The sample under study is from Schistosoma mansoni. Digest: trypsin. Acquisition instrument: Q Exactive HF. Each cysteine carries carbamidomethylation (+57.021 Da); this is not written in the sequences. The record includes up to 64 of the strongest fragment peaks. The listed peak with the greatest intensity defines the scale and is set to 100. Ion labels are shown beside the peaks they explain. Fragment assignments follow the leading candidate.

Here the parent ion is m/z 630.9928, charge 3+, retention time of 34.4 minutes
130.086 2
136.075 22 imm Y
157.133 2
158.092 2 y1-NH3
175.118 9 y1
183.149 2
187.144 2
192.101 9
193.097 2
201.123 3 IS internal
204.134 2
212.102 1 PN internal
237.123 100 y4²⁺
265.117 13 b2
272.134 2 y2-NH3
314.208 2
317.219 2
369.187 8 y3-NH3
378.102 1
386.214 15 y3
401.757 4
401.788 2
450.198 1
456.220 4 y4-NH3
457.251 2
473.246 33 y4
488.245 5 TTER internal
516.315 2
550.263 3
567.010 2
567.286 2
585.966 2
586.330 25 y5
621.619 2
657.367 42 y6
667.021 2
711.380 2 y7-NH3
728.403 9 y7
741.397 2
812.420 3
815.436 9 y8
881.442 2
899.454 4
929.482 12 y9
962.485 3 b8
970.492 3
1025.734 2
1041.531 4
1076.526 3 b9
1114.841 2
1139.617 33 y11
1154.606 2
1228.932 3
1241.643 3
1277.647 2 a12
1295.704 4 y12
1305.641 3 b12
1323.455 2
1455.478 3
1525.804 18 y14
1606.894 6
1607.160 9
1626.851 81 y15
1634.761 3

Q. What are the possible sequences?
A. TYTTERPINSAAISPNR, secure

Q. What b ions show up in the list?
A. b2, b8, b9 and b12.

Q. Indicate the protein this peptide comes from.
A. Eukaryotic translation initiation factor 3 subunit I (A0A3Q0KBV4), residues 226 to 242.

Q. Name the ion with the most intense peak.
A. Identity of m/z 237.123: y4²⁺ - the last 4 residues (SPNR), charge 2+.